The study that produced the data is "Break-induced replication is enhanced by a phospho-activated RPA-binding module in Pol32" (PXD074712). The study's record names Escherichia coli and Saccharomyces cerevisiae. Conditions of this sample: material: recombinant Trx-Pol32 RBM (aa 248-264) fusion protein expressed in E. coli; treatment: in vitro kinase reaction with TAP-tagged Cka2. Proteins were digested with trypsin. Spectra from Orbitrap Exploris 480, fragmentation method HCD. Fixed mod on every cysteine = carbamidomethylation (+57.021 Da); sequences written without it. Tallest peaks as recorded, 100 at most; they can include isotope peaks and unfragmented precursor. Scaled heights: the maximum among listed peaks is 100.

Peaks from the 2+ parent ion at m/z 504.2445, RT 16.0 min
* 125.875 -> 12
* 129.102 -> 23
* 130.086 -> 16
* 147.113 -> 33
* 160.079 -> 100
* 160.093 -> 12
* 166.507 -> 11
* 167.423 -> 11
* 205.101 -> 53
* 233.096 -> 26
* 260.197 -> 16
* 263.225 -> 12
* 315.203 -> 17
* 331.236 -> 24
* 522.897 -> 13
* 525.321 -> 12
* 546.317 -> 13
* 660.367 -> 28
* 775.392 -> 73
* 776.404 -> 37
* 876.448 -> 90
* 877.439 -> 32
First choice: MTDNNTALK, secure
Calculated mass: 1006.4753 Da | Protein: Ferric uptake regulation protein (fur, P0A9B1) | Protein positions: 1-9 | Organism: Escherichia coli
Marked peaks: y8+ 876.448; y7+ 775.392; a2+ 205.101; y1+ 147.113; y6+ 660.367; b2+ 233.096; y3+ 331.236; y1-H2O+ 129.102; y1-NH3+ 130.086; y2+ 260.197; y5+ 546.317